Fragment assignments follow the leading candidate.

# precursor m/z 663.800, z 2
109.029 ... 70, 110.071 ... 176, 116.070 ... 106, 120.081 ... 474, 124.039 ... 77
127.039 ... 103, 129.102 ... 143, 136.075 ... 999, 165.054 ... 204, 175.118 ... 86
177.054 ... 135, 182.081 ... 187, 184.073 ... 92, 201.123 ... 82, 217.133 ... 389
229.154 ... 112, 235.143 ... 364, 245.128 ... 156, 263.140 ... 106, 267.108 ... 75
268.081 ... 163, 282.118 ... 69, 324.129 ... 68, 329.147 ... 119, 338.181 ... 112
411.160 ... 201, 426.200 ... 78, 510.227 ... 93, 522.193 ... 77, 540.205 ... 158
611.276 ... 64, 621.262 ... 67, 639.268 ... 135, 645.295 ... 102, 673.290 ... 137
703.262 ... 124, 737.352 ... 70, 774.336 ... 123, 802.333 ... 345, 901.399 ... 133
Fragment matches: 110.071 imm H, 120.081 imm F, 136.075 imm Y, 182.081 y1, 235.143 a2, 245.128 b2-H2O, 263.140 b2, 267.108 int(HE), 282.118 int(SGH), 324.129 int(GHE), 329.147 y2, 411.160 int(ESGH), 426.200 y3, 645.295 a6, 673.290 b6, 774.336 a7, 802.333 b7, 901.399 b8
What it could be:
1. VYESGHEVPFY [secure, 99%]
Formula: C63H83N13O19; Monoisotopic mass: 1325.5928 Da; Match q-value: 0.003; Specificity: one end was not made by the enzyme; Residues whose order the peaks leave open: V1-Y2, E3-H6

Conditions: The sample comes from Aspergillus niger. Conditions of this sample: extract: tryptic peptides. The peptides result from digestion with trypsin. Analysis was carried out on Q Exactive.